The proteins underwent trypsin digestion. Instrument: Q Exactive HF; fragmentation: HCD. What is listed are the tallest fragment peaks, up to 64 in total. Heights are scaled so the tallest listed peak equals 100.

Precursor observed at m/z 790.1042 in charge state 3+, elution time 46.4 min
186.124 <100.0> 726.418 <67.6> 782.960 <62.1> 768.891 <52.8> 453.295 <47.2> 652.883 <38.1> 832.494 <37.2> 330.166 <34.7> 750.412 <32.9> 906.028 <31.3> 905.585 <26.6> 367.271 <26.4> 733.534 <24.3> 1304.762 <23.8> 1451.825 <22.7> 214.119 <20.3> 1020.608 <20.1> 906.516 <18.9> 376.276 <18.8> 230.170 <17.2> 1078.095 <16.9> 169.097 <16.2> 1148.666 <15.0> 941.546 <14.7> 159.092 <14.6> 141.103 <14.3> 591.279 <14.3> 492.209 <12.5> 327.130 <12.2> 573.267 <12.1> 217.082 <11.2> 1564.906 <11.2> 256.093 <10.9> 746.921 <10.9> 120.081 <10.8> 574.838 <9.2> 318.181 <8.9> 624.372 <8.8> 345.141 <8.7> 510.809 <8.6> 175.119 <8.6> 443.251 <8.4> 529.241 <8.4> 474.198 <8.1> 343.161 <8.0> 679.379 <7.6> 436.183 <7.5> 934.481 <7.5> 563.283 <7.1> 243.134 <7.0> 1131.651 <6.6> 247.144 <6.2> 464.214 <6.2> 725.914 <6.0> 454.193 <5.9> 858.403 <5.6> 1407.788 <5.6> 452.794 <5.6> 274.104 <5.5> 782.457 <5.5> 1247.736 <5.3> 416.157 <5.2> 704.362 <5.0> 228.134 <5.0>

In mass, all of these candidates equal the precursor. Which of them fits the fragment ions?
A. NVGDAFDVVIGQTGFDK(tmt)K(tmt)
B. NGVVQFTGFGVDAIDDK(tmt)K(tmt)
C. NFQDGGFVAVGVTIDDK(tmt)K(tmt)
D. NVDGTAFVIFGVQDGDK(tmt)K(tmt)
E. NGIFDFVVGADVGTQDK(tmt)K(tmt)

The answer is NVDGTAFVIFGVQDGDK(tmt)K(tmt), option D.

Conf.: confident
Annotated peaks:
ion	m/z
Imm-F	120.081
a2	186.124
b2	214.119
internal VQ	228.134
cleaved tag	230.170
internal FV	247.144
internal DGT-H2O	256.093
internal DGT	274.104
internal AFV	318.181
internal VQD	343.161
internal DGTA	345.141
y2 2+	367.271
y1	376.276
y4 2+	453.295
y5 2+	510.809
y6 2+	574.838
y7 2+	624.372
y8 2+	652.883
y9 2+	726.418
y2	733.534
y10 2+	782.960
y11 2+	832.494
y4	905.585
y12 2+	906.028
y13 2+	941.546
y5	1020.608
y16 2+	1078.095
y6-NH3	1131.651
y6	1148.666
y7	1247.736
y8	1304.762
y9	1451.825
y10	1564.906